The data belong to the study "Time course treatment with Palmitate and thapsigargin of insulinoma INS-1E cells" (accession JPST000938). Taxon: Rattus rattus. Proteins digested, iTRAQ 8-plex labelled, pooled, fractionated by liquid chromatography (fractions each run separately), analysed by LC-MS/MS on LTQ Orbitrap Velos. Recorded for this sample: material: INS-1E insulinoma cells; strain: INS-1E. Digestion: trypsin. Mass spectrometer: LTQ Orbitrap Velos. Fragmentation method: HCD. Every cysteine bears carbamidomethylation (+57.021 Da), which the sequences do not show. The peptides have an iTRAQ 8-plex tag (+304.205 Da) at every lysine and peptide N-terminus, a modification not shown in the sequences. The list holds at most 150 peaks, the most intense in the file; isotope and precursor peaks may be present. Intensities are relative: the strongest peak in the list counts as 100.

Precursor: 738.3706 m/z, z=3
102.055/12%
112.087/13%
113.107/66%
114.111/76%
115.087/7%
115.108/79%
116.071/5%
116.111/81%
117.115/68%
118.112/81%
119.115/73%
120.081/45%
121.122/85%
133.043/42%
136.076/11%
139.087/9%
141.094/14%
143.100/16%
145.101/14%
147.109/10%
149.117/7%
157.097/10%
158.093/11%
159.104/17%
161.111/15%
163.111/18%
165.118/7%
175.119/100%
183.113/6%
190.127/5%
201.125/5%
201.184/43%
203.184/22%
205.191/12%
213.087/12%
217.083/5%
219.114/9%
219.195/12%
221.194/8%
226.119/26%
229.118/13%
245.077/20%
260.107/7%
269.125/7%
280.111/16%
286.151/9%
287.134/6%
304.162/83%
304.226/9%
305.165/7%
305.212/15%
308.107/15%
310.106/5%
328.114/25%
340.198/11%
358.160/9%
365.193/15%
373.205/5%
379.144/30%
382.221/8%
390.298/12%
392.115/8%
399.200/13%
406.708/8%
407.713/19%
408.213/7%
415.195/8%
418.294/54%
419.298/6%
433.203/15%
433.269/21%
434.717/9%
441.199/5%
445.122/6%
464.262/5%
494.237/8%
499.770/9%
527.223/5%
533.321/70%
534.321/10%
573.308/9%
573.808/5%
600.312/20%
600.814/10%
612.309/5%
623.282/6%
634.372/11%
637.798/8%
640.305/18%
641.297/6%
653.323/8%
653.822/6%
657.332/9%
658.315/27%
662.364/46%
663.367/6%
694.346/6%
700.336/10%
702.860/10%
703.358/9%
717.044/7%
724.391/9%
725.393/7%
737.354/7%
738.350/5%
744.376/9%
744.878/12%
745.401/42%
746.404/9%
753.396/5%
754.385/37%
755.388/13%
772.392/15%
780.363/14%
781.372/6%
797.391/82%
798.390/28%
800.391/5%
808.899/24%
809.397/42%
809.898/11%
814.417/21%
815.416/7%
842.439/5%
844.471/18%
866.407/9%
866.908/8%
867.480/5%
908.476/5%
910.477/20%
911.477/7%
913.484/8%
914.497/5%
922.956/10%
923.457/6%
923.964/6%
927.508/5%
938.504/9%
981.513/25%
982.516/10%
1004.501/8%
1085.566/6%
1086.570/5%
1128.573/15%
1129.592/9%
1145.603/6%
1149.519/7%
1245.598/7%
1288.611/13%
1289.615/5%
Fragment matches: [(175.119, "y1 +R"), (304.162, "y2 +E"), (433.203, "y3 +E"), (814.417, "y6 +PQR"), (407.713, "y6²⁺"), (927.508, "y7 +L"), (464.262, "y7²⁺"), (499.770, "y8²⁺ +A"), (1145.603, "y9 +F"), (573.308, "y9²⁺"), (653.323, "y10²⁺ +C"), (702.860, "y11²⁺ +V"), (418.294, "b1 +I"), (533.321, "b2 +D"), (662.364, "b3 +E"), (809.397, "b4 +M[Oxidation]"), (908.476, "b5 +V"), (158.093, "y1-NH3"), (286.151, "y2-H2O"), (287.134, "y2-NH3"), (415.195, "y3-H2O"), (700.336, "y5-NH3"), (797.391, "y6-NH3"), (399.200, "y6-NH3²⁺"), (910.477, "y7-NH3"), (981.513, "y8-NH3"), (1128.573, "y9-NH3"), (1288.611, "y10-NH3"), (694.346, "y11-NH3²⁺"), (745.401, "b4-CH4SO"), (844.471, "b5-CH4SO"), (1004.501, "b6-CH4SO"), (390.298, "a1"), (634.372, "a3"), (717.044, "parent-CH4SO³⁺"), (217.083, "int. DE-CO"), (219.114, "int. FA"), (226.119, "int. PQ"), (245.077, "int. DE"), (260.107, "int. VC"), (280.111, "int. CF-CO"), (308.107, "int. CF"), (379.144, "int. CFA"), (382.221, "int. PQR"), (392.115, "int. DEM[Oxidation]"), (640.305, "int. PQREE"), (102.055, "E immonium"), (112.087, "R-NH3 immonium"), (133.043, "C(cam) immonium"), (305.212, "cleaved tag"), (113.107, "reporter"), (114.111, "reporter"), (115.108, "reporter"), (116.111, "reporter"), (117.115, "reporter"), (118.112, "reporter"), (119.115, "reporter"), (121.122, "reporter"), (305.165, "y2 iso1"), (408.213, "y6²⁺ iso1"), (419.298, "b1 iso1"), (534.321, "b2 iso1"), (573.808, "y9²⁺ iso1"), (641.297, "int. PQREE iso1"), (653.822, "y10²⁺ iso1"), (663.367, "b3 iso1"), (703.358, "y11²⁺ iso1"), (746.404, "b4-CH4SO iso1"), (798.390, "y6-NH3 iso1"), (815.416, "y6 iso1"), (911.477, "y7-NH3 iso1"), (982.516, "y8-NH3 iso1"), (1129.592, "y9-NH3 iso1"), (1289.615, "y10-NH3 iso1")]
Best match: IDEM[Oxidation]VCFALPQREER (very strong)
Bond coverage: 12 of 14 | Protein match: ATPase family AAA domain-containing protein 3A (Atad3a, Q3KRE0) | Order not fixed by the main ion series: P10-R12